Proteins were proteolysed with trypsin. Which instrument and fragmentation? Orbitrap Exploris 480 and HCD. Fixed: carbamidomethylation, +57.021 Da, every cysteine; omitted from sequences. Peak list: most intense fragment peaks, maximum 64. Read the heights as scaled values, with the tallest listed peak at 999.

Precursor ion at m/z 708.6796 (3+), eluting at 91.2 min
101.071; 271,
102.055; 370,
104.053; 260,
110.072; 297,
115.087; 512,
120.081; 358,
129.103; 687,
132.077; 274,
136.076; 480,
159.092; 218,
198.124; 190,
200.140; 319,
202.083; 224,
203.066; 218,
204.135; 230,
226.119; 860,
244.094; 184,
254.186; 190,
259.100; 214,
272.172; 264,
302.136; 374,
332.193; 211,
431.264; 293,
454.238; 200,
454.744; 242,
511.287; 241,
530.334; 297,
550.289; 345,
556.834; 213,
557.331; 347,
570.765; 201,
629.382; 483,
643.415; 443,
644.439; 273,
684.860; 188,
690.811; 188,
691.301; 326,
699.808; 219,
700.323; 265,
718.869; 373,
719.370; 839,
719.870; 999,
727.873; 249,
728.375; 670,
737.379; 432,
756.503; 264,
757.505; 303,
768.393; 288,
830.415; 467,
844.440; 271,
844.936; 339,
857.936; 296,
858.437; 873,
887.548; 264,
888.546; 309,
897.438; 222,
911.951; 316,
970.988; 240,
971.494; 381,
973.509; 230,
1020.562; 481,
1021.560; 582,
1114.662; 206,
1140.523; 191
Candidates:
1. SDVYWWDAKDQTPLFPR 90%
Modifications: none; Mass error: +2.7 ppm; Bonds covered: 7 of 16; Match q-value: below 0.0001; Order taken from the database: S1-D2, W6-K9, D10-T12, P13-F15, P16-R17
Peaks accounted for: y(2) +PR at 272.172; y(5) +PLF at 629.382; y(8) +DQT at 973.509; y(12)(2+) at 737.379; y(13)(2+) +W at 830.415; y(14)(2+) +Y at 911.951; b(2) +SD at 203.066; b(3) +V at 302.136; y(12)-18(2+) at 728.375; imm Q at 101.071; imm F at 120.081; imm Y at 136.076; imm W at 159.092